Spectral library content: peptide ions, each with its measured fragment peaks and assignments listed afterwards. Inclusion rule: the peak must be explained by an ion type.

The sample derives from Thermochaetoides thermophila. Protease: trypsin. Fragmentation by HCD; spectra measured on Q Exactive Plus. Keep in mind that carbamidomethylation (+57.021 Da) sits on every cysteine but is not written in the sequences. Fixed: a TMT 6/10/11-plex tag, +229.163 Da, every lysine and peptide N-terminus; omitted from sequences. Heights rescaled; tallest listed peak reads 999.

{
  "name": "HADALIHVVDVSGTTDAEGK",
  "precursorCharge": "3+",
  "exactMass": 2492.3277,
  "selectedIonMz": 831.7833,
  "mz": [110.071, 209.139, 230.169, 237.134, 312.668, 314.170, 336.202, 367.228, 369.210, 376.274, 425.751, 433.296, 451.228, 494.281, 543.815, 553.292, 562.339, 593.349, 624.329, 633.375, 650.863, 700.399, 700.902, 709.417, 734.909, 735.405, 737.413, 743.912, 748.400, 813.942, 814.449, 822.504, 849.446, 850.498, 950.497, 987.557, 1007.518, 1076.542, 1086.626, 1094.550, 1193.618, 1308.644, 1389.711, 1407.714, 1408.716, 1506.775, 1507.774],
  "int": [601, 62, 179, 69, 45, 23, 28, 43, 84, 93, 41, 238, 74, 810, 326, 160, 111, 100, 189, 270, 464, 48, 53, 58, 28, 39, 543, 28, 132, 28, 33, 74, 156, 999, 111, 87, 260, 55, 31, 438, 129, 191, 29, 162, 166, 40, 43],
  "annotation": ["immonium H", "int. HV-CO", "tag ion", "int. HV", "b4²⁺", "int. VVD", "int. HVV", "b1", "b5²⁺", "y1", "b6²⁺", "y2", "int. HVVD", "b7²⁺", "b8²⁺", "b3", "y3", "b9²⁺", "b4", "y4", "b10²⁺", "b11²⁺", "b11²⁺ isotope", "a5", "b12-H2O²⁺", "b12-H2O²⁺ isotope", "b5", "b12²⁺", "y5", "b14-H2O²⁺", "b14-H2O²⁺ isotope", "a6", "y6", "b6", "y7", "b7", "y8", "y9-H2O", "b8", "y9", "y10", "y11", "y12-H2O", "y12", "y12 isotope", "y13", "y13 isotope"]
}
Confidence: 0.99

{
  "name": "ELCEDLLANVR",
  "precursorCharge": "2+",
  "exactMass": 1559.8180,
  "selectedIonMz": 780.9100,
  "mz": [133.042, 175.118, 230.169, 359.211, 472.296, 685.434, 771.910, 772.406, 876.389, 989.479, 1084.546, 1089.529, 1102.565, 1155.583, 1173.597, 1202.615],
  "int": [357, 868, 964, 591, 260, 884, 291, 391, 805, 682, 682, 347, 331, 999, 321, 510],
  "annotation": ["immonium C(cam)", "y1", "tag ion", "b1", "b2", "y6", "p-H2O²⁺", "p-NH3²⁺", "b5", "b6", "b7-H2O", "y9", "b7", "b8-H2O", "b8", "y10"]
}
Confidence: 0.90